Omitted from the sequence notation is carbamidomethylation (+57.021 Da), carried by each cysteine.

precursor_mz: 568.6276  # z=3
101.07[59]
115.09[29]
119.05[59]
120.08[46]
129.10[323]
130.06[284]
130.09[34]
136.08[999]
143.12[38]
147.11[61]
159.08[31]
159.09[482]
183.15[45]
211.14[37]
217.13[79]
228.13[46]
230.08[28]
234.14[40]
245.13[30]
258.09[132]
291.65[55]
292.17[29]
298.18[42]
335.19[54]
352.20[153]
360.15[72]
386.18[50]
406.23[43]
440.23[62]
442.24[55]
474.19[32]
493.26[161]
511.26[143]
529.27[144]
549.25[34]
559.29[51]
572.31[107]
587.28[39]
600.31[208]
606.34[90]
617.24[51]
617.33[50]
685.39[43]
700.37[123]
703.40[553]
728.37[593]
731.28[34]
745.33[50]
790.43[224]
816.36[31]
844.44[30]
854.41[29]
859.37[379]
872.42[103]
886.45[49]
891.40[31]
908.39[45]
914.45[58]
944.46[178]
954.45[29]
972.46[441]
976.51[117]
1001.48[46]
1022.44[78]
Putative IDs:
  RDVASAQWSPLSATSK (near certain)
Modified residues: none
Chemical formula: C73H118N22O25
Monoisotopic mass: 1702.8638 Da
Error: -1.7 ppm
Cleavages seen: 12 of 15
Protein match: Titin (TTN, Q8WZ42)
Residues: 18276-18291
Protein's organism: Homo sapiens
Neutral mass: 1702.861 Da
Stretches of unproven order: R1-A4
Peak labels: 147.11: y1 +K | 234.14: y2 +S | 335.19: y3 +T | 406.23: y4 +A | 493.26: y5 +S | 606.34: y6 +L | 703.40: y7 +P | 352.20: y7²⁺ | 790.43: y8 +S | 976.51: y9 +W | 442.24: b4 | 529.27: b5 +S | 600.31: b6 +A | 728.37: b7 +Q | 914.45: b8 +W | 1001.48: b9 +S | 129.10: y1-H2O | 130.09: y1-NH3 | 685.39: y7-H2O | 511.26: b5-H2O | 291.65: b6-H2O²⁺ | 572.31: a6 | 700.37: a7 | 886.45: a8 | 159.08: internal-AS | 183.15: internal-PL-CO | 211.14: internal-PL | 298.18: internal-SPL | 386.18: internal-AQW | 101.07: immonium Q

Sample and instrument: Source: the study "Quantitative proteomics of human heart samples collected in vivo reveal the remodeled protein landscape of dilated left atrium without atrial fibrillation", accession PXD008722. The sample derives from Homo sapiens. Experimental condition: material: right atrium biopsy; clinical group: mitral valve regurgitation; fraction: 9. The digest was prepared with trypsin. The spectra come from Q Exactive, and fragmentation was by HCD.